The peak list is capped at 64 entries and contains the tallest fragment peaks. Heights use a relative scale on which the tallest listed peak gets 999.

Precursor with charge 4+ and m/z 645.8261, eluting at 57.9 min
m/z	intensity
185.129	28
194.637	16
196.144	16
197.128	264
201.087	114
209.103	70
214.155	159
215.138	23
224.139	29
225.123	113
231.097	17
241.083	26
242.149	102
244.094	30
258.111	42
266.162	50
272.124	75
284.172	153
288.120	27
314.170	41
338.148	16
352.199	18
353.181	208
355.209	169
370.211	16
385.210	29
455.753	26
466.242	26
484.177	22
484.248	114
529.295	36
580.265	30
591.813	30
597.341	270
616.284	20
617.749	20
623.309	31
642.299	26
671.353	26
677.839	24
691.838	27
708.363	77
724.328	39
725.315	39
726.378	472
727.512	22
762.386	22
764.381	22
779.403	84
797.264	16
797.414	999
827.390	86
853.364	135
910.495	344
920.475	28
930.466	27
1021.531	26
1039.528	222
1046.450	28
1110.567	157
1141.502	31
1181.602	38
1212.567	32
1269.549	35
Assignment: QLQENEEKTEGIAAEIAELEAHK
Chance of being right: 99%
Not ruled out: none in contention
PTMs: none | Monoisotopic mass: 2579.2715 Da | Bonds covered: 12 of 22 | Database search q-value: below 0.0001 | Stretches of unproven order: Q1-L2, E4-I12, H22-K23
Peak annotations: 185.129 internal-IA; 201.087 internal-AE; 209.103 internal-AH; 214.155 a_2; 224.139 b_2-H2O; 225.123 b_2-NH3; 231.097 internal-TE; 242.149 b_2; 244.094 internal-EN; 266.162 y_2-H2O; 272.124 internal-AAE; 284.172 y_2; 288.120 internal-TEG; 314.170 internal-AEI; 338.148 internal-EAH; 352.199 b_3-H2O; 353.181 b_3-NH3; 355.209 y_3; 370.211 b_3; 385.210 internal-IAAE; 455.753 y_8++; 466.242 y_4-H2O; 484.248 y_4; 597.341 y_5; 691.838 b_12-NH3++; 708.363 y_6-H2O; 724.328 b_6-H2O; 725.315 b_6-NH3; 726.378 y_6; 779.403 y_7-H2O; 797.414 y_7; 827.390 b_15-NH3++; 853.364 b_7-H2O; 910.495 y_8; 1021.531 y_9-H2O; 1039.528 y_9; 1110.567 y_10; 1181.602 y_11; 1269.549 b_11-NH3

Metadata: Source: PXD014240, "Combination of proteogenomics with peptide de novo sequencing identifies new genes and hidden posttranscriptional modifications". The sample analysed here came from Sordaria macrospora. Sample details: strain: R19027 (wild type); genotype: wild type; genome: PRJNA391581; material: mycelium; time: 7 days; medium: BMM liquid medium; method: trypsin digestion, pH 8. Proteins were proteolysed with trypsin.